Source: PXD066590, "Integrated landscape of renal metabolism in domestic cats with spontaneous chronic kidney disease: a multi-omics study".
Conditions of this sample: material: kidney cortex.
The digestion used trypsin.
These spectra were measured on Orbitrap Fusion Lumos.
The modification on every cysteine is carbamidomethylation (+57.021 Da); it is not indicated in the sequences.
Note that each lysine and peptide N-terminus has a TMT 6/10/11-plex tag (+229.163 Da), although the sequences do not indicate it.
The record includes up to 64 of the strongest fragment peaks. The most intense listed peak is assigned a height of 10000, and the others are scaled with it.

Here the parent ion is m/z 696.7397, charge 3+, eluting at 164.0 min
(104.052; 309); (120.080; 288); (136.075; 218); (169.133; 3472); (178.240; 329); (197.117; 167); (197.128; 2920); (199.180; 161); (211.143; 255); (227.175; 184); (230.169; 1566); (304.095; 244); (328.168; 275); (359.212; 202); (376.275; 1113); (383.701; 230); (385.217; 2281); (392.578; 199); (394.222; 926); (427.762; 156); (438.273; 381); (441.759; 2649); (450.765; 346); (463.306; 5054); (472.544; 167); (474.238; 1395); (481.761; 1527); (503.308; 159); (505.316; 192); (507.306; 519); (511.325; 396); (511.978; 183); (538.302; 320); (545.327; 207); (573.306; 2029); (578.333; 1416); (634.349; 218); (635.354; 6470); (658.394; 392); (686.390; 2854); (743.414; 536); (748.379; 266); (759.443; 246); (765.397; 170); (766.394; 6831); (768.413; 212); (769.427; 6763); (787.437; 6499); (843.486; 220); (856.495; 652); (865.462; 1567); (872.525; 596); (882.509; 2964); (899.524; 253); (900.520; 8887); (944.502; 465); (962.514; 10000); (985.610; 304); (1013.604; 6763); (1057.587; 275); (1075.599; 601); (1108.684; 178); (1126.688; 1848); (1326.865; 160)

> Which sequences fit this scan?
EDVLTLLLPVMGDSK (secure, 99%)

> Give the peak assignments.
104.052 (imm(M)), 169.133 (internal-PV-CO), 197.128 (internal-PV), 199.180 (internal-LL-CO), 211.143 (internal-LP), 227.175 (internal-LL), 230.169 (tag ion), 304.095 (internal-MGD), 328.168 (internal-PVM), 359.212 (b1), 376.275 (y1), 383.701 (y5 2+), 463.306 (y2), 474.238 (b2), 481.761 (y7 2+), 538.302 (y8 2+), 573.306 (b3), 578.333 (y3), 635.354 (y4), 658.394 (a4), 686.390 (b4), 748.379 (y5-H2O), 759.443 (a5), 766.394 (y5), 769.427 (b5-H2O), 787.437 (b5), 856.495 (y14-H2O 2+), 865.462 (y6), 872.525 (a6), 882.509 (b6-H2O), 900.520 (b6), 944.502 (y7-H2O), 962.514 (y7), 985.610 (a7), 1013.604 (b7), 1057.587 (y8-H2O), 1075.599 (y8), 1108.684 (b8-H2O), 1126.688 (b8)

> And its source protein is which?
26S proteasome non-ATPase regulatory subunit 2 (PSMD2, A0ABI7YNY0), residues 480 to 494.

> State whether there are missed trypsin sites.
Missed sites: 0.

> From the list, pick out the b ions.
b1, b2, b3, b4, b5, b6, b7 and b8.